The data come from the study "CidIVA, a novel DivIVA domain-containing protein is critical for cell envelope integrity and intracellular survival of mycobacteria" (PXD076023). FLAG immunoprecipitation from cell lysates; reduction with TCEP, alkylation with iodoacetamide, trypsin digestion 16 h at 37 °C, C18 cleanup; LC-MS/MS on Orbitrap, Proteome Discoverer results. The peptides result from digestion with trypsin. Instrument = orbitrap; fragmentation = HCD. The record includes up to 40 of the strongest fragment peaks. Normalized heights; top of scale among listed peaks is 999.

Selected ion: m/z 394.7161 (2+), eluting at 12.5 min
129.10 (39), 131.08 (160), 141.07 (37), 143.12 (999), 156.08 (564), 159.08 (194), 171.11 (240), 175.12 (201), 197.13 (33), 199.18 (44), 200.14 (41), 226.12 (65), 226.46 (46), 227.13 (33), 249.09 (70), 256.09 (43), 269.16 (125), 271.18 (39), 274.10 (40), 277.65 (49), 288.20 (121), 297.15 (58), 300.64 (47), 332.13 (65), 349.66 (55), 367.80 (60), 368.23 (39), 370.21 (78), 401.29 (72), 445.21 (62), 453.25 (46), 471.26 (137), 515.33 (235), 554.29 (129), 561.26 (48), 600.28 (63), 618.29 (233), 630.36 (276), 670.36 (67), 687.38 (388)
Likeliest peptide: TGDNLLR
Reliability: firm
Mods: none
Chemical formula: C32H57N11O12
Theoretical neutral mass: 787.4188 Da
Mass error: -1.5 ppm
Share of listed intensity explained: 35%
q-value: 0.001
Observed mass: 787.418 Da
Assigned peaks:
129.10 39 ?
131.08 160 a(2)
141.07 37 b(2)-H2O
143.12 999 ?
156.08 564 ?
159.08 194 b(2)
171.11 240 ?
175.12 201 y(1)
197.13 33 ?
199.18 44 ?
200.14 41 ?
226.12 65 ?
226.46 46 ?
227.13 33 ?
249.09 70 ?
256.09 43 b(3)-H2O
269.16 125 ?
271.18 39 y(2)-NH3
274.10 40 b(3)
277.65 49 ?
288.20 121 y(2)
297.15 58 ?
300.64 47 ?
332.13 65 ?
349.66 55 ?
367.80 60 ?
368.23 39 ?
370.21 78 ?
401.29 72 y(3)
445.21 62 ?
453.25 46 ?
471.26 137 ?
515.33 235 y(4)
554.29 129 ?
561.26 48 ?
600.28 63 ?
618.29 233 ?
630.36 276 y(5)
670.36 67 y(6)-NH3
687.38 388 y(6)